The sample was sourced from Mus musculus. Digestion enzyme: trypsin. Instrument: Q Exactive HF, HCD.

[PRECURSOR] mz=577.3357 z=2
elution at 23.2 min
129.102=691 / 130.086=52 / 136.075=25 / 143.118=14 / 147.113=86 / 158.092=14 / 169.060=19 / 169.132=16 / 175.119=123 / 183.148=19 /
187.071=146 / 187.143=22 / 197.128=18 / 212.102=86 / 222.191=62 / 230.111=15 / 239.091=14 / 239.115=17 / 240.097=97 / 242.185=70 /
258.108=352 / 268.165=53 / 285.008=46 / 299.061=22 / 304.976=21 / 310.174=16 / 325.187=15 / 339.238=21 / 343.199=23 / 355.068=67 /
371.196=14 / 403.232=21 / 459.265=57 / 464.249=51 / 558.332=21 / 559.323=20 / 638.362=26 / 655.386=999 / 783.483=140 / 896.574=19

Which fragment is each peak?
175.119 [y1] | 459.265 [y4] | 558.332 [y5] | 655.386 [y6] | 783.483 [y7] | 896.574 [y8] | 187.071 [b2] | 258.108 [b3] | 371.196 [b4] | 158.092 [y1-17] | 638.362 [y6-17] | 169.060 [b2-18] | 240.097 [b3-18] | 230.111 [a3] | 343.199 [a4] | 169.132 [internal-PV-28] | 197.128 [internal-PV] | 242.185 [internal-LK] | 268.165 [internal-PVA] | 339.238 [internal-LKP]

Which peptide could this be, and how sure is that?
EGALKPVAVNR, probability 99%

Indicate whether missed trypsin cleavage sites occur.
No site was missed.

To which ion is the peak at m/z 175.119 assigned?
Identity of m/z 175.119: y1 - the last residue (R), charge 1+.